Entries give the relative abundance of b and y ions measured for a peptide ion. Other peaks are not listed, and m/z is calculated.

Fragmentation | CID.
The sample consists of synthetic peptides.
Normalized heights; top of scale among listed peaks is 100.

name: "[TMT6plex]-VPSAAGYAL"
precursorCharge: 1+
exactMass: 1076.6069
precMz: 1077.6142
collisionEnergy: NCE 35
mzs: [329.239,366.202,426.291,494.261,513.323,565.298,584.361,655.398,712.419,749.383,875.482,946.520]
intensities: [16.00,4.00,1.00,1.00,8.00,2.00,21.00,28.00,29.00,100.00,87.01,81.01]
assignment: ["b1+","y3+","b2+","y5+","b3+","y6+","b4+","b5+","b6+","y8+","b7+","b8+"]

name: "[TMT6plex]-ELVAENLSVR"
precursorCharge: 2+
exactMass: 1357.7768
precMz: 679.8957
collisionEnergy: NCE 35
mzs: [274.187,359.213,361.219,444.251,472.297,474.303,500.793,571.365,588.346,642.402,717.389,771.445,788.426,885.488,887.495,998.572,1000.579,1085.604,1184.672]
intensities: [3.00,66.99,9.00,15.00,72.02,11.00,1.00,81.01,100.00,50.98,22.00,75.00,75.98,47.00,62.01,33.01,85.01,24.00,12.00]
assignment: ["y2+","b1+","y3+","y8++","b2+","y4+","y9++","b3+","y5+","b4+","y6+","b5+","y7+","b6+","y8+","b7+","y9+","b8+","b9+"]

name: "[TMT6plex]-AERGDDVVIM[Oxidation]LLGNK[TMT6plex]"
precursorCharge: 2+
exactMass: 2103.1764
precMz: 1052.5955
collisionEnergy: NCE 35
mzs: [376.276,547.340,586.351,660.424,758.399,759.924,773.508,807.940,837.974,873.426,902.495,920.544,972.495,1033.628,1071.563,1184.647,1231.765,1346.792,1557.851,1728.915]
intensities: [15.38,15.38,7.69,15.38,53.86,15.38,15.38,7.69,7.69,100.00,15.38,15.38,15.38,15.38,7.69,30.76,53.86,38.45,15.38,15.38]
assignment: ["y1+","y3+","b3+","y4+","b5+","y12++","y5+","b13++","y13++","b6+","y14++","y6+","b7+","y7+","b8+","b9+","y9+","y10+","b12+","b14+"]

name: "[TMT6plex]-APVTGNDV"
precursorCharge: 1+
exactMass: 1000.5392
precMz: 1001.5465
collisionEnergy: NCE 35
mzs: [301.207,398.260,497.328,505.225,598.376,655.398,701.346,769.441,884.468]
intensities: [9.00,3.00,17.00,10.00,10.00,7.00,73.00,17.00,100.00]
assignment: ["b1+","b2+","b3+","y5+","b4+","b5+","y7+","b6+","b7+"]

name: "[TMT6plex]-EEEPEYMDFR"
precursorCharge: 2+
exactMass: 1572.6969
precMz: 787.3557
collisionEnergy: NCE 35
mzs: [322.187,359.213,488.255,608.253,617.298,714.351,731.318,843.393,957.413,1006.457,1086.456,1137.497,1215.499,1252.524,1399.593]
intensities: [54.98,7.00,10.00,1.00,25.00,6.00,11.00,18.01,22.00,7.00,7.00,5.00,5.00,100.00,5.00]
assignment: ["y2+","b1+","b2+","y9++","b3+","b4+","y5+","b5+","y7+","b6+","y8+","b7+","y9+","b8+","b9+"]

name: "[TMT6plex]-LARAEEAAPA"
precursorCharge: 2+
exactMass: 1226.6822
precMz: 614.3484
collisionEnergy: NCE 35
mzs: [187.108,258.145,343.254,385.740,414.291,450.261,458.225,485.780,521.298,569.825,570.393,587.267,641.430,658.304,770.472,814.405,885.442,899.515,970.552,1041.589]
intensities: [14.00,2.00,3.00,10.00,4.00,18.01,3.00,34.01,100.00,29.00,17.00,8.00,2.00,2.00,4.00,3.00,4.00,5.00,12.00,64.01]
assignment: ["y2+","y3+","b1+","b5++","b2+","b6++","y5+","b7++","b8++","b9++","b3+","y6+","b4+","y7+","b5+","y8+","y9+","b6+","b7+","b8+"]

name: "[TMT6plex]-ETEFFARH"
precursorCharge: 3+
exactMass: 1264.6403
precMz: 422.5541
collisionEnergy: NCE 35
mzs: [156.077,156.593,192.111,265.645,312.178,339.180,359.213,383.215,403.701,454.225,460.260,530.283,555.793,589.303,677.352,736.371,883.440]
intensities: [13.00,7.00,2.00,35.01,8.00,42.99,11.00,100.00,31.01,5.00,15.00,83.98,98.00,98.00,17.00,48.00,3.00]
assignment: ["y1+","y2++","y3++","y4++","y2+","y5++","b1+","y3+","y6++","y7++","b2+","y4+","b7++","b3+","y5+","b4+","b5+"]

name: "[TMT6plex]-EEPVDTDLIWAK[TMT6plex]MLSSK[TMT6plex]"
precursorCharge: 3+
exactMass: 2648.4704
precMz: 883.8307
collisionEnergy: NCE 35
mzs: [332.216,359.213,376.276,463.308,488.255,550.340,576.365,585.308,611.883,663.424,684.377,704.923,761.465,794.464,799.404,818.007,875.521,900.451,926.044,928.514,983.558,994.034,1015.478,1033.092,1050.576,1081.618,1094.092,1128.562,1137.608,1146.140,1151.722,1222.759,1241.646,1408.839,1427.726,1498.763,1521.923,1635.007,1851.081]
intensities: [1.00,14.00,6.00,10.00,37.99,22.00,7.00,3.00,13.00,18.01,11.00,43.99,11.00,24.00,52.98,66.99,3.00,1.00,79.00,36.01,13.00,33.01,37.99,3.00,35.01,100.00,15.00,18.01,18.99,27.00,12.00,12.00,18.99,11.00,4.00,4.00,3.00,2.00,2.00]
assignment: ["y4++","b1+","y1+","y2+","b2+","y3+","y6++","b3+","y7++","y4+","b4+","y8++","y9++","y5+","b5+","y10++","y11++","b6+","y12++","b12++","y13++","b13++","b7+","y14++","b14++","y15++","b15++","b8+","b16++","y16++","y6+","y7+","b9+","y8+","b10+","b11+","y9+","y10+","y12+"]

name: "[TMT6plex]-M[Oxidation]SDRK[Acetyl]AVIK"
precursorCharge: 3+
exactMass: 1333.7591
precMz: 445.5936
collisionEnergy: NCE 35
mzs: [147.113,215.655,260.197,359.265,368.186,377.206,378.758,430.302,436.272,453.239,464.238,479.788,488.758,538.292,579.265,594.834,600.408,735.366,1075.577]
intensities: [10.00,2.00,7.00,8.00,7.00,16.00,21.00,48.00,100.00,5.00,6.00,5.00,17.00,83.01,10.00,56.01,5.00,9.00,2.00]
assignment: ["y1+","y4++","y2+","y3+","b4++","b1+","y6++","y4+","y7++","b5++","b2+","y8++","b6++","b7++","b3+","b8++","y5+","b4+","b7+"]

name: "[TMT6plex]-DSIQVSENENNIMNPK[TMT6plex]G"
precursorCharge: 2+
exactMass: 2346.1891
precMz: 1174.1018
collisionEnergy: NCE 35
mzs: [345.197,432.229,433.297,530.350,545.313,558.805,644.393,673.372,744.869,772.440,775.433,788.385,859.472,888.517,901.949,958.491,988.515,1002.007,1002.560,1102.558,1116.603,1136.586,1231.600,1245.646,1345.643,1359.689,1459.686,1488.731,1572.770,1575.763,1674.832,1703.811,1802.890,1817.854,1914.906,1915.974]
intensities: [9.00,14.00,8.00,100.00,18.01,1.00,37.01,68.02,4.00,54.00,43.99,6.00,17.00,15.00,2.00,2.00,35.01,17.00,27.00,18.99,31.01,77.00,26.00,12.00,15.00,27.00,26.00,11.00,37.01,58.01,13.00,29.00,14.00,56.01,1.00,2.00]
assignment: ["b1+","b2+","y2+","y3+","b3+","y8++","y4+","b4+","y11++","b5+","y5+","y12++","b6+","y6+","y14++","y15++","b7+","y16++","y7+","b8+","y8+","b16++","b9+","y9+","b10+","y10+","b11+","y11+","b12+","y12+","y13+","b13+","y14+","b14+","b15+","y15+"]